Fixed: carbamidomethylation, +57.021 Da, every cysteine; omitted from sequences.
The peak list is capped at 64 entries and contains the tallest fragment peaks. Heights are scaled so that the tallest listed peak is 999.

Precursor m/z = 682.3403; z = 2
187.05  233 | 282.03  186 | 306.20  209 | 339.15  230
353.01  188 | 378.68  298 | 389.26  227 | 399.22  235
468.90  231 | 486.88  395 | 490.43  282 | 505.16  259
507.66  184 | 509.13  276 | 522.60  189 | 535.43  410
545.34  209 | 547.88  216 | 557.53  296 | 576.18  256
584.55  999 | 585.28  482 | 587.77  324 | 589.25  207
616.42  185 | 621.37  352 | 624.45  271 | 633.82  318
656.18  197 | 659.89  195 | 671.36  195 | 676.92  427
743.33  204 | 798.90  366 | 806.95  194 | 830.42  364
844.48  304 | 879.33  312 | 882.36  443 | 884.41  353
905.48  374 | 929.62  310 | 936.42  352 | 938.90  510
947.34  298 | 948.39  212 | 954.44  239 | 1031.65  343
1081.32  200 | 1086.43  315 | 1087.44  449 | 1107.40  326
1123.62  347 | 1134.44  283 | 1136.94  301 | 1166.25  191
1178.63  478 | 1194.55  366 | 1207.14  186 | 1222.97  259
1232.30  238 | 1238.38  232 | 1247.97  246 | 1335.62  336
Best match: TISSPAWSEVSSL
Reliability: possible
Neutral mass: 1362.666 Da
Peaks accounted for: 306.20 [y3+ +SSL], 621.37 [y6+ +SEV], 389.26 [b4+], 557.53 [b6+ +PA], 743.33 [b7+ +W], 830.42 [b8+ +S], 187.05 [a2+]

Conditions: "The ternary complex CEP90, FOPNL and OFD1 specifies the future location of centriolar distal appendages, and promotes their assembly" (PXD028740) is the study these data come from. The sample was prepared from Homo sapiens. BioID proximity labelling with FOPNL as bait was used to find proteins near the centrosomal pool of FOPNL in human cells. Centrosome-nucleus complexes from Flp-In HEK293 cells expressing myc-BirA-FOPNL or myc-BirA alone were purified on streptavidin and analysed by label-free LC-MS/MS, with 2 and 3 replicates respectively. Proteins were proteolysed with trypsin. Recorded with CID fragmentation (instrument: Orbitrap Fusion). Fragment m/z values are accurate only to about 0.5.